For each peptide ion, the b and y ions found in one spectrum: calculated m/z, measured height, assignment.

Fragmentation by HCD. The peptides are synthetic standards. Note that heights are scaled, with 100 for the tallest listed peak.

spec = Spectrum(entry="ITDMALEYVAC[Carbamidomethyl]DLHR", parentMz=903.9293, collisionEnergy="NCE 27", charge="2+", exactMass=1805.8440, mz_values=[175.119,215.139,312.178,330.166,461.206,532.244,540.289,638.311,645.328,673.830,700.320,739.350,771.357,774.370,847.387,870.425,937.434,1033.488,1162.531,1275.615,1346.652], intensity_values=[26,8,18,31,8,49,10,8,10,21,41,28,100,23,23,79,10,97,97,64,46], assignment=["y1+","b2+","y2+","b3+","b4+","b5+","y4+","y10++","b6+","y11++","y5+","y12++","y6+","b7+","y14++","y7+","b8+","y8+","y9+","y10+","y11+"])

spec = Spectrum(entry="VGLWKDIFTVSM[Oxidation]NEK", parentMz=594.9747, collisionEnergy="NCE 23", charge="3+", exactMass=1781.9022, mz_values=[147.113,157.097,270.181,312.637,362.171,390.198,406.737,412.695,456.261,480.271,486.229,530.795,537.234,580.329,584.355,623.845,624.266,664.332,699.382,723.334,757.371,812.466,813.913,818.906,824.382,842.424,959.535,971.450,1060.583,1159.651], intensity_values=[3,5,6,7,16,3,3,14,8,6,8,15,10,2,2,2,100,5,6,48,16,30,10,1,47,26,21,5,13,1], assignment=["y1+","b2+","b3+","y5++","y6++","y3+","b7++","y7++","b4+","b8++","y8++","b9++","y4+","b10++","b5+","b11++","y5+","y11++","b6+","y6+","y12++","b7+","y13++","b14++","y7+","y14++","b8+","y8+","b9+","b10+"])

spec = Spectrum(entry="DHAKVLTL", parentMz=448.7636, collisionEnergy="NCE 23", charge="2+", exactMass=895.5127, mz_values=[132.102,233.150,253.093,324.130,332.692,383.216,391.250,452.225,551.294,573.397,644.434,664.378,765.425], intensity_values=[43,85,100,20,5,71,57,9,23,16,91,60,31], assignment=["y1+","y2+","b2+","b3+","b6++","b7++","y7++","b4+","b5+","y5+","y6+","b6+","b7+"])

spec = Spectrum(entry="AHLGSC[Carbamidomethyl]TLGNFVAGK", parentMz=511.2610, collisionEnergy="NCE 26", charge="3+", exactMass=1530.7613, mz_values=[147.113,204.134,209.103,275.171,313.639,318.179,322.187,364.163,374.240,379.209,403.232,420.705,449.216,466.241,506.237,521.308,579.772,626.271,635.351,692.373,727.319,805.457,840.403,897.425,906.504,1011.468,1158.536], intensity_values=[3,10,6,19,2,2,4,7,10,1,5,2,1,6,1,8,3,10,13,100,37,22,3,3,5,2,1], assignment=["y1+","y2+","b2+","y3+","b6++","y6++","b3+","b7++","y4+","b4+","y8++","b8++","b9++","b5+","b10++","y5+","b11++","b6+","y6+","y7+","b7+","y8+","b8+","b9+","y9+","b10+","b11+"])

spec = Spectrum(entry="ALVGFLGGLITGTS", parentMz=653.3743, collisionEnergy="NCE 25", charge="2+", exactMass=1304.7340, mz_values=[106.050,185.128,207.098,264.119,284.197,341.218,365.167,478.251,488.287,591.335,601.371,658.392,705.378,715.414,818.462,828.498,941.582,1022.552,1099.651], intensity_values=[13,100,47,17,67,37,70,16,72,12,53,27,16,15,34,61,48,20,16], assignment=["y1+","b2+","y2+","y3+","b3+","b4+","y4+","y5+","b5+","y6+","b6+","b7+","y8+","b8+","y9+","b9+","b10+","y11+","b12+"])

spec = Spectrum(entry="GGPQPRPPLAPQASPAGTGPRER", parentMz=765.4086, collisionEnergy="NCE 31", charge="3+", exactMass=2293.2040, mz_values=[470.752,662.342,851.455,940.496,971.542,1060.553], intensity_values=[67,67,67,33,100,67], assignment=["y9++","y13++","y17++","y9+","b10+","b22++"])

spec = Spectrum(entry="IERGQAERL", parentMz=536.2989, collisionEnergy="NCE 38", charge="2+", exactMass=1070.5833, mz_values=[132.102,243.134,288.203,399.235,415.236,417.246,456.257,470.752,479.757,488.283,584.315,616.341,655.352,673.363,784.395], intensity_values=[1,3,4,3,6,1,1,4,100,2,3,1,5,10,10], assignment=["y1+","b2+","y2+","b3+","y7++","y3+","b4+","b8++","y8++","y4+","b5+","y5+","b6+","y6+","b7+"])

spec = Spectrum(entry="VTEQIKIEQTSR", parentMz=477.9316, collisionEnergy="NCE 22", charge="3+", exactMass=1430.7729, mz_values=[201.123,363.199,367.196,431.243,458.225,471.269,487.785,491.257,551.814,571.309,616.336,620.300,666.859,733.384,861.479], intensity_values=[21,3,1,6,2,1,9,4,15,2,100,4,82,3,1], assignment=["b2+","y3+","y6++","y7++","b4+","b8++","y8++","y4+","y9++","b5+","y10++","y5+","y11++","y6+","y7+"])

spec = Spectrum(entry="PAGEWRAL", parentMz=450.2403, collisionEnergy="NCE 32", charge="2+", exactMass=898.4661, mz_values=[132.102,169.097,226.119,355.161,359.240,545.319,674.362,731.383,802.421], intensity_values=[3,17,4,2,2,30,5,71,100], assignment=["y1+","b2+","b3+","b4+","y3+","y4+","y5+","y6+","y7+"])

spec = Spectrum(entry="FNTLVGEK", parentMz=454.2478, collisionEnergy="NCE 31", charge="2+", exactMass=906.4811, mz_values=[147.113,262.119,276.155,333.177,363.166,432.245,545.329,632.340,646.377,760.420], intensity_values=[28,45,10,78,13,78,40,1,100,61], assignment=["y1+","b2+","y2+","y3+","b3+","y4+","y5+","b6+","y6+","y7+"])

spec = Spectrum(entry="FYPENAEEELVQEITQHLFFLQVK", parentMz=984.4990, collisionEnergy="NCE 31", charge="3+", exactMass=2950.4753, mz_values=[147.113,244.166,246.181,311.139,374.240,487.324,516.305,630.859,634.392,687.401,781.461,815.951,865.485,894.545,922.027,986.549,1031.604,1051.070,1151.110,1159.662,1208.131,1260.710,1272.653,1321.179,1373.794,1502.837,1630.895,1729.964], intensity_values=[83,17,75,58,67,58,25,25,75,25,100,25,42,58,25,42,75,17,17,17,25,83,25,25,42,42,33,17], assignment=["y1+","y4++","y2+","b2+","y3+","y4+","y8++","y10++","y5+","y11++","y6+","y13++","y14++","y7+","y15++","y16++","y8+","y17++","y19++","y9+","y20++","y10+","y21++","y22++","y11+","y12+","y13+","y14+"])

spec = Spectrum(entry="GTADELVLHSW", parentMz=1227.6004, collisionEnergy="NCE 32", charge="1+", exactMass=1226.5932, mz_values=[292.129,345.140,429.188,474.183,542.272,587.267,641.341,686.336,799.420,936.479,1023.511], intensity_values=[12,9,100,16,31,29,25,30,18,46,26], assignment=["y2+","b4+","y3+","b5+","y4+","b6+","y5+","b7+","b8+","b9+","b10+"])

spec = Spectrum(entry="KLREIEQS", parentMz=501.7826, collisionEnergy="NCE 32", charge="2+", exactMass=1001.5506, mz_values=[106.050,234.108,320.711,363.151,385.232,398.287,449.261,527.330,640.414,761.379,769.457,874.463,897.515], intensity_values=[18,12,6,3,38,4,52,17,33,16,100,32,11], assignment=["y1+","y2+","b5++","y3+","b6++","b3+","b7++","b4+","b5+","y6+","b6+","y7+","b7+"])